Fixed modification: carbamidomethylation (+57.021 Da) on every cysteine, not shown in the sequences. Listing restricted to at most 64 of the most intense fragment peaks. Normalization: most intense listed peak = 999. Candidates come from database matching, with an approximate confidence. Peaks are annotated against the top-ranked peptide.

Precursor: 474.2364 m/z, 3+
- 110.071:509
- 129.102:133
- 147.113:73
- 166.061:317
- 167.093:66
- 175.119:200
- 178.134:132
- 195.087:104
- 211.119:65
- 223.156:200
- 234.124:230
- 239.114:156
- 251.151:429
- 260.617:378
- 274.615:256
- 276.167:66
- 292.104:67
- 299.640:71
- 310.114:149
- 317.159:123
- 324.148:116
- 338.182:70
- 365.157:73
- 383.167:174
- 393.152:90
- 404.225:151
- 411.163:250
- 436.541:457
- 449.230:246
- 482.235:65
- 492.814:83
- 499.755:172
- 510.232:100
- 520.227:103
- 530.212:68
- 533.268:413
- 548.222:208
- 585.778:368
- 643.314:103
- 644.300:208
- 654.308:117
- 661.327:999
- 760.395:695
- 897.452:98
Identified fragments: [(175.12, "y1"), (276.17, "y2"), (404.23, "y3"), (533.27, "y4"), (661.33, "y5"), (760.40, "y6"), (897.45, "y7"), (449.23, "y7(2+)"), (499.76, "y8(2+)"), (585.78, "y10(2+)"), (654.31, "y11(2+)"), (436.54, "y11(3+)"), (251.15, "b2"), (643.31, "y5-18"), (644.30, "y5-17"), (223.16, "a2"), (167.09, "int. HG-28"), (195.09, "int. HG"), (211.12, "int. TH-28"), (239.11, "int. TH"), (310.11, "int. HGD"), (338.18, "int. THV"), (411.16, "int. HGDT"), (110.07, "H immonium")]
First choice: LHGDTHVQEQTR
ID confidence: high
PTMs: none
Chemical formula: C58H93N21O21
Matched intensity: 69%
Backbone bonds with an ion: 10 of 11
Protein: Integrin alpha-IIb (ITGA2B, P08514)
Taxon: Homo sapiens

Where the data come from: The specimen is from Homo sapiens. Experimental condition: clinical group: histologically normal; time: adult; material: platelets; extract: SDS-PAGE gel protein fractionation; method: gel fractionation, LTQ Orbitrap Elite; fraction: 13. Fragmented by HCD.